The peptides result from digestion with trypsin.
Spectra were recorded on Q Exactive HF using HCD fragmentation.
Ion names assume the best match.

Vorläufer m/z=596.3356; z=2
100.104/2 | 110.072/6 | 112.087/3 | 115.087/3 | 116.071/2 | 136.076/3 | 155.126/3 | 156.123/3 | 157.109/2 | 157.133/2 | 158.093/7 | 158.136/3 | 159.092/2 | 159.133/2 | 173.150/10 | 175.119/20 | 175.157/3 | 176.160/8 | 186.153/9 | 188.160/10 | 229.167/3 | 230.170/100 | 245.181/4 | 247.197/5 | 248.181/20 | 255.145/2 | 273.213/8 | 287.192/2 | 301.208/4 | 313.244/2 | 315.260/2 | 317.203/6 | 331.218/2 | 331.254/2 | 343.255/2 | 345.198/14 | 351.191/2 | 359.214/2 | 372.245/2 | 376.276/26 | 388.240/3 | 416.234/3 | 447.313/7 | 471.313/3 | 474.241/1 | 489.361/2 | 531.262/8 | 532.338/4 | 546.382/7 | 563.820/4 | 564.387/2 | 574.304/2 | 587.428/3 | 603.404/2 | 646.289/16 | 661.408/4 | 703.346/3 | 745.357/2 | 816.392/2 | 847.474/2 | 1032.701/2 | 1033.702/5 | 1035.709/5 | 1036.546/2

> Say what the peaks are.
376.276: y1+ +K(tmt)
447.313: y2+ +A
546.382: y3+ +V
661.408: y4+ +D
847.474: y6+ +AD
345.198: b1+ +(tmt)-D
416.234: b2+ +A
531.262: b3+ +D
646.289: b4+ +D
745.357: b5+ +V
816.392: b6+ +A
317.203: a1+
388.240: a2+
230.170: intact tag

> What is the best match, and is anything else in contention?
{"(tmt)-DADDVAK(tmt)": "confident"}

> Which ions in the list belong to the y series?
y1, y2, y3, y4 and y6.

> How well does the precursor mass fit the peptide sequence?
The mass error is +1.5 ppm, as the calculated m/z is 596.3347.

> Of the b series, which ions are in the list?
b1, b2, b3, b4, b5 and b6.

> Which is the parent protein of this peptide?
FAD/NAD(P)-binding domain-containing protein (EHUX00137_LOCUS11051, A0A7S3RZD5), residues 529 to 535; number of other genes with the same peptide: 1.